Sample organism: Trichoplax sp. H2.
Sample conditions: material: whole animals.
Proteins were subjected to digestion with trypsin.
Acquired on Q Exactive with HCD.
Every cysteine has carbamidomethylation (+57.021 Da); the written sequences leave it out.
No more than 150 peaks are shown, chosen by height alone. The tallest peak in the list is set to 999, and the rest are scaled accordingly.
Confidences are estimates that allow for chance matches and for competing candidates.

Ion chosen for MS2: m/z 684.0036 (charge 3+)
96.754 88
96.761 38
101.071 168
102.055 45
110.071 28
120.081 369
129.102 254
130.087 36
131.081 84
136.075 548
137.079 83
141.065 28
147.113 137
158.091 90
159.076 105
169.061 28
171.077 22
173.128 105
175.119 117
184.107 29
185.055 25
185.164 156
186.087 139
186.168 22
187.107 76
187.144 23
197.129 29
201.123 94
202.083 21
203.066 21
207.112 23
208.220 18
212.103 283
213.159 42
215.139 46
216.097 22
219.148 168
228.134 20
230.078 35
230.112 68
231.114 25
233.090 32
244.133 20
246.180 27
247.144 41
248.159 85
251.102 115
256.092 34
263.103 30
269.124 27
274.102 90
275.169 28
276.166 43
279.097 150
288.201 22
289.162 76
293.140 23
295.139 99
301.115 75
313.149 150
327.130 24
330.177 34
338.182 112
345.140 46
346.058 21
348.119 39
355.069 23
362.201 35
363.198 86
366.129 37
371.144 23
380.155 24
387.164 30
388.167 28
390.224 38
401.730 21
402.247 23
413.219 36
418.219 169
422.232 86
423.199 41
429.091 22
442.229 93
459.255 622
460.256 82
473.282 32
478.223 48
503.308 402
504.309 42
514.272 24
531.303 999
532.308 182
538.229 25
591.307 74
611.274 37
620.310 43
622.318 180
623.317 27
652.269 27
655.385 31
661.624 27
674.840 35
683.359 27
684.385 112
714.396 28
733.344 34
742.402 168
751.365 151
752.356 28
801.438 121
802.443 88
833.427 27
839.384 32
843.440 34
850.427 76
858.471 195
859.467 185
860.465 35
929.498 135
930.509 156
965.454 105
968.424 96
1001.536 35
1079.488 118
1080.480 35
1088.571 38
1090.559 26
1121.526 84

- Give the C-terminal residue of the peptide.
  K (lysine).

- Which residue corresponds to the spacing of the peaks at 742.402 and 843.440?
  The observed gap, 101.038, agrees with the residue mass of threonine (T), 101.048.

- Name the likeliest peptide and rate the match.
  * RNFIPNTQNDVEYPNTK, 99%

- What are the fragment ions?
  101.071	immonium Q
102.055	immonium E
120.081	immonium F
129.102	y1-H2O
130.087	y1-NH3
136.075	immonium Y
137.079	immonium Y isotope
147.113	y1
184.107	PN-CO internal
202.083	ND-CO internal
212.103	PN internal
216.097	NT internal
230.078	ND internal
230.112	TQ internal
231.114	TQ internal isotope
248.159	y2
295.139	PNT-H2O internal
313.149	PNT internal
362.201	y3
390.224	a3
413.219	b7-H2O 2+
418.219	b3
422.232	b7 2+
442.229	y4-NH3
459.255	y4
460.256	y4 isotope
503.308	a4
504.309	a4 isotope
514.272	b4-NH3
531.303	b4
532.308	b4 isotope
622.318	y5
623.317	y5 isotope
733.344	y6-H2O
742.402	b6
751.365	y6
843.440	b7
850.427	y7
965.454	y8
1079.488	y9
Likely co-fragmented peptide: YDSAAGPIIDSTR (2+, m/z 683.33): y1 175.119, y2 276.166, b2 279.097, y3 363.198, b3 366.129, y4 478.223, y5 591.307, y8 858.471, y9 929.498